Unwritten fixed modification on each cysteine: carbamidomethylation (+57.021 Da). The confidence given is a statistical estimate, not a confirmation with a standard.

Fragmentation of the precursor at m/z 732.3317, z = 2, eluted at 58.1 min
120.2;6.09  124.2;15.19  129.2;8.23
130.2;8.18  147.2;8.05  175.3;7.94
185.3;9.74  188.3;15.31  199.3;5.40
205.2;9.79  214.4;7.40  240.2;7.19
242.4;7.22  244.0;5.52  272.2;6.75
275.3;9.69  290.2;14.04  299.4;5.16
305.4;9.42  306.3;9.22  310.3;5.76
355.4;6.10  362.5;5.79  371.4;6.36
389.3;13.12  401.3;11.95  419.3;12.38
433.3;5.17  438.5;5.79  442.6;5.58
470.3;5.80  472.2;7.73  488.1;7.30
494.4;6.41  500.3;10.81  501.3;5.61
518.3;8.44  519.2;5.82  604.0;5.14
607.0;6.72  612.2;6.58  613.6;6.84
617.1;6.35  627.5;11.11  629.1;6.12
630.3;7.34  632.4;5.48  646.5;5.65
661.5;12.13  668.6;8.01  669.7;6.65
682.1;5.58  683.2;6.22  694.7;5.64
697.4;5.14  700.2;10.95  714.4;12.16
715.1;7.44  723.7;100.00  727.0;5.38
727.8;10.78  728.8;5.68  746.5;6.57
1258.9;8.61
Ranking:
  ECEVLSEVVEDR (65%)
Peak labels: y1+ at 175.3 | y6+ at 746.5 | b6-H2O+ at 700.2 | y2+ or b2+ at 290.2 | b3-H2O+ or y3-H2O+ at 401.3 | y3+ or b3+ at 419.3 | b4-H2O+ or y4-H2O+ at 500.3 | b4+ or y4+ at 518.3 | parent-H2O++ at 723.7

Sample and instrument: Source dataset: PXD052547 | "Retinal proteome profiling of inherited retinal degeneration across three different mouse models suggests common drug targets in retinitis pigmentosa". The sample was sourced from Mus musculus. Conditions of this sample: material: retina; genotype: RhoP23H/WT heterozygous; health: retinitis pigmentosa model (autosomal dominant). enzyme=trypsin. The measurements used Orbitrap Fusion Lumos as the mass spectrometer and HCD for fragmentation. The fragment scans are low resolution (about ±0.5 m/z).